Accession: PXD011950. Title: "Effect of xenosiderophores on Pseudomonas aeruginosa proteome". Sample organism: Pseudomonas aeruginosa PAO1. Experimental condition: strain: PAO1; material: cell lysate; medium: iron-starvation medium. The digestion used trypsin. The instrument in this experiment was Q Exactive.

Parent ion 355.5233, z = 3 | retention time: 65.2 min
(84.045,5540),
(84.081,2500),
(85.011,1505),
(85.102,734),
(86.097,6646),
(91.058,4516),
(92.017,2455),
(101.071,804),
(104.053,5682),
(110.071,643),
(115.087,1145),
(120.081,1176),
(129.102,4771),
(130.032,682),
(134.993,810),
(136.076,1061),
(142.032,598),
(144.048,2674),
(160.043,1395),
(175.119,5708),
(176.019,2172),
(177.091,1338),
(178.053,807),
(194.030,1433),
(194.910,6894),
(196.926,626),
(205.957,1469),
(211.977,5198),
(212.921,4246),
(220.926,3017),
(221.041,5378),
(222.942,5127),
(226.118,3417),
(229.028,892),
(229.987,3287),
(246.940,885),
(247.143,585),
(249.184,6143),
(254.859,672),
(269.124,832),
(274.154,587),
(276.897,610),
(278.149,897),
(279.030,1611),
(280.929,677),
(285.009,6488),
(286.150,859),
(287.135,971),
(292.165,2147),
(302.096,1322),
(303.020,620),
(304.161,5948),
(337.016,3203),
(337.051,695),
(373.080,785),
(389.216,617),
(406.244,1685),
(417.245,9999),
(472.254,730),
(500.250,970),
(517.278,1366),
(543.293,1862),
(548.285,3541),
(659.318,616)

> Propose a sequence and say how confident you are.
KYPQMLER (prob. 99%)

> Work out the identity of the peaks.
175.12 y1 | 304.16 y2 | 417.25 y3 | 548.29 y4 | 226.12 y5(3+) | 292.17 b2 | 389.22 b3 | 517.28 b4 | 286.15 y2-18 | 287.14 y2-17 | 659.32 y5-17 | 274.15 b2-18 | 500.25 b4-17 | 84.05 immonium E-18 | 84.08 immonium K-17 | 86.10 immonium L/I | 101.07 immonium Q | 104.05 immonium M | 136.08 immonium Y